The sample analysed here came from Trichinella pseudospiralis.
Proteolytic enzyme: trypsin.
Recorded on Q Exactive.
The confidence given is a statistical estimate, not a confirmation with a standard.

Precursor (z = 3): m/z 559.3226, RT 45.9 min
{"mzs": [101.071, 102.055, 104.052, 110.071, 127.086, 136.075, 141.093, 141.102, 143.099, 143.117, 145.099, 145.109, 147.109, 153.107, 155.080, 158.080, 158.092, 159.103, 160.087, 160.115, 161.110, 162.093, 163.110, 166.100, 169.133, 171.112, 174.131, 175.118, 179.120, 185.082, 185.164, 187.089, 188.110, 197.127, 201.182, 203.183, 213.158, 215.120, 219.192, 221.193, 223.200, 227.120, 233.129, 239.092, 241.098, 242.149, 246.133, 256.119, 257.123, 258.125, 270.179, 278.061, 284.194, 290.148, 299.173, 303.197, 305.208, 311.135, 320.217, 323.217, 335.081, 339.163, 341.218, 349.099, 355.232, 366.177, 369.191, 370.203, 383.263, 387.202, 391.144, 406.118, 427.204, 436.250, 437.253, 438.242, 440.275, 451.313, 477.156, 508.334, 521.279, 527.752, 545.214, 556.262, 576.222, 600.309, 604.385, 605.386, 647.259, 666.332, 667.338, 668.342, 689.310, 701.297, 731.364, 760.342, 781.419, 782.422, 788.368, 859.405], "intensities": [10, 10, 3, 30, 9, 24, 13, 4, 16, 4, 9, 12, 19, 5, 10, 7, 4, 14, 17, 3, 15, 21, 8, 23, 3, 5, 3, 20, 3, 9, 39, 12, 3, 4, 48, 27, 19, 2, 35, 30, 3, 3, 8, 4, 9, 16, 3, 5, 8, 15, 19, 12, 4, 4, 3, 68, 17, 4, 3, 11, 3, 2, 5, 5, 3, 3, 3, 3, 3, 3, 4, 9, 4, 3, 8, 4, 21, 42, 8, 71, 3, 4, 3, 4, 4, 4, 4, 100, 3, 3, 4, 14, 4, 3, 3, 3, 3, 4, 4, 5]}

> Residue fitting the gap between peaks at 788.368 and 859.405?
Observed difference: 71.037. Matching residue: alanine (A). Residue mass: 71.037.

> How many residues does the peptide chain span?
It has 14 residues.

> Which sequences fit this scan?
* VLGIAC[Methylthio]QGAIVPGK[iTRAQ8plex] (99%)

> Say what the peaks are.
imm Q at 101.071, a2 at 185.164, b2 at 213.158, GIA internal at 242.149, QGA internal at 257.123, b3 at 270.179, LGI internal at 284.194, y3^2+ at 303.197, cleaved tag at 305.208, C[Methylthio]QG internal at 335.081, AC[Methylthio]Q internal at 349.099, LGIA internal at 355.232, QGAI internal at 370.203, b4 at 383.263, GIAC[Methylthio] internal at 391.144, AC[Methylthio]QG internal at 406.118, y1 at 451.313, y2 at 508.334, y3 at 605.386, b8 at 788.368, b9 at 859.405